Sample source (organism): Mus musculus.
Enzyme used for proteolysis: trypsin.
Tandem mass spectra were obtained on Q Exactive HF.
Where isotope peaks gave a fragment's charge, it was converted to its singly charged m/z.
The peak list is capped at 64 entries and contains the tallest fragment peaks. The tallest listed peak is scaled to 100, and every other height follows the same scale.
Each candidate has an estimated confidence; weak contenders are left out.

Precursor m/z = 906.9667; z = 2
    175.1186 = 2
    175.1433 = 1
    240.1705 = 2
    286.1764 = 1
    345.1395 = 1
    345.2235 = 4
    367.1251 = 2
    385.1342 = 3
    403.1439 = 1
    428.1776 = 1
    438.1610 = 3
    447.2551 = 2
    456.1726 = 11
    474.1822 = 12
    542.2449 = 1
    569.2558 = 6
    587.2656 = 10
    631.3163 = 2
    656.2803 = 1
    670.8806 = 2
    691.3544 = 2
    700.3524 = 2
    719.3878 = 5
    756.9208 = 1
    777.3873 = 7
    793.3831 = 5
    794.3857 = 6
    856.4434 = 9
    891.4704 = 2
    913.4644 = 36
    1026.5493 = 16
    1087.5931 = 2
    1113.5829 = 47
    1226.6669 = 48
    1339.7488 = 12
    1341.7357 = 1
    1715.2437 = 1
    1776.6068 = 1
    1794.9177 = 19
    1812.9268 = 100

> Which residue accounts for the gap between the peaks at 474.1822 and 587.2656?
That is a gap of 113.0834, so it matches leucine or isoleucine (L/I) (residue mass 113.0841).

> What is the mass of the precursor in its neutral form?
Take the m/z, subtract 1.00728, multiply what remains by 2, and you get 1811.919 Da.

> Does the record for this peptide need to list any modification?
No, nothing to report.

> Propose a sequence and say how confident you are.
1. EGDTAILSLGHGSMVAVR: very high

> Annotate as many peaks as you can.
175.12 [y1] | 286.18 [int. TAI] | 345.14 [int. GDTA] | 345.22 [y3] | 385.13 [b4-H2O] | 403.14 [b4] | 456.17 [b5-H2O] | 474.18 [b5] | 569.26 [b6-H2O] | 587.27 [b6] | 700.35 [b7] | 719.39 [y7] | 856.44 [y8] | 913.46 [y9] | 1026.55 [y10] | 1113.58 [y11] | 1226.67 [y12] | 1339.75 [y13] | 1812.93 [precursor]

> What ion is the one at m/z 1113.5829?
m/z 1113.5829 is due to y11, that is, the last 11 residues (SLGHGSMVAVR), charge 1+.